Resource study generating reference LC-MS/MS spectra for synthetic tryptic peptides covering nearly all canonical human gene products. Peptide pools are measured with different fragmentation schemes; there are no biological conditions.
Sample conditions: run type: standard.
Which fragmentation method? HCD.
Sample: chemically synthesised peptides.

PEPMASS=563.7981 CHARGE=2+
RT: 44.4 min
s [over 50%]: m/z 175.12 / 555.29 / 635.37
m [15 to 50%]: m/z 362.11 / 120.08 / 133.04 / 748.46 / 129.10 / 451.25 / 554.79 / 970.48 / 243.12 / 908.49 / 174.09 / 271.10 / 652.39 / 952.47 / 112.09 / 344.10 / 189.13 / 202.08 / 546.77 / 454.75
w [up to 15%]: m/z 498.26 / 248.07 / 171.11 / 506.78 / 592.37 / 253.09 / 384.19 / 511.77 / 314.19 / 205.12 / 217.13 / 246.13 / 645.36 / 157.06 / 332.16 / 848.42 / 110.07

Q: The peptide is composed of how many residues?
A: It has 9 residues.

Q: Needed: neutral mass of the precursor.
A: With 1.00728 as the proton mass, (m/z − 1.00728) × 2 = 1125.582 Da.

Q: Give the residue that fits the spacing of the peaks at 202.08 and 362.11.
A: The gap equals 160.03 and corresponds to cysteine (C) with carbamidomethylation, which has a residue mass of 160.03.

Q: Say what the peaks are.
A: 175.12: y1 | 555.29: parent-NH3++ | 635.37: y5-NH3 | 362.11: b3 | 133.04: immonium C(cam) | 748.46: y6-NH3 | 451.25: y3-NH3 | 554.79: parent-H2O++ | 908.49: y7-NH3 | 174.09: a2 | 652.39: y5 | 952.47: b8 | 112.09: immonium R-NH3 | 344.10: b3-H2O | 202.08: b2 | 454.75: y7-NH3++ | 498.26: y8-NH3++ | 248.07: int SC[Carbamidomethyl] | 506.78: y8++ | 314.19: y2-NH3 | 110.07: immonium H

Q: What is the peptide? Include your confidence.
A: NSC[Carbamidomethyl]LALHRR
Confidence: secure
Could also be: none close